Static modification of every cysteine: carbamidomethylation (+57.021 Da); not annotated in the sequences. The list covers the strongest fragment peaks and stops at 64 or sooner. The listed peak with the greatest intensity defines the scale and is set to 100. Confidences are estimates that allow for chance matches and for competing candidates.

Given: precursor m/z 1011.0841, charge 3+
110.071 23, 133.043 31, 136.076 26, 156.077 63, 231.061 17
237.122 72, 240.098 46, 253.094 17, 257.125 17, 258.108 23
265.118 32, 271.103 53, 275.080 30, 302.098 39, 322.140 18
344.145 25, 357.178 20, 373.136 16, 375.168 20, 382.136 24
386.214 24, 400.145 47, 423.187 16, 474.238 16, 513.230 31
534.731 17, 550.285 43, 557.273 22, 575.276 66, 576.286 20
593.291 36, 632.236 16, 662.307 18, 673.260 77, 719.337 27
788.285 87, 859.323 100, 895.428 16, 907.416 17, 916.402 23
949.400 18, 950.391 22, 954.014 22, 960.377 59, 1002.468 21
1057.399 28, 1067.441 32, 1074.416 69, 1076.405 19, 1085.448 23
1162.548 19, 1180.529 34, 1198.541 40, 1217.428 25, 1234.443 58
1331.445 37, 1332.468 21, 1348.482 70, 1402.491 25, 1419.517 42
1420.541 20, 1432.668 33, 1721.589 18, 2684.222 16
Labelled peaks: 156.08 y_1 +H | 271.10 y_2 +D | 400.15 y_3 +E | 513.23 y_4 +L | 673.26 y_5 +C | 788.29 y_6 +D | 859.32 y_7 +A | 960.38 y_8 +T | 1074.42 y_9 +N | 1234.44 y_10 +C | 1348.48 y_11 +N | 1419.52 y_12 +A | 265.12 b_2 +TY | 322.14 b_3 +G | 423.19 b_4 +T | 593.29 b_6 +GI | 1085.45 b_11 | 1198.54 b_12 +L | 253.09 y_2-H2O | 382.14 y_3-H2O | 1057.40 y_9-NH3 | 1217.43 y_10-NH3 | 1331.45 y_11-NH3 | 1402.49 y_12-NH3 | 575.28 b_6-H2O | 662.31 b_7-H2O | 719.34 b_8-H2O | 907.42 b_10-H2O | 1067.44 b_11-H2O | 1180.53 b_12-H2O | 237.12 a_2 | 231.06 int DD | 257.13 int AAN | 258.11 int DAA | 275.08 int NC | 302.10 int DDA | 344.15 int IDD | 373.14 int DDAA | 375.17 int TCL | 110.07 Imm-H | 133.04 Imm-C(cam) | 136.08 Imm-Y
Sequence: TYGTGISGSTCLIDDAANCNTADCLEDH
Estimated confidence: firm
Mods: only the fixed ones
Calculated mass: 3030.2277 Da
Precursor mass error: +0.9 ppm
Matched intensity: 77%
Cleavages seen: 18 of 27
Observed mass: 3030.230 Da
Order not fixed by the main ion series: T1-Y2, G5-I6, S7-C11, I13-A16

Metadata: Proteins were subjected to digestion with trypsin. Dissociation method: HCD.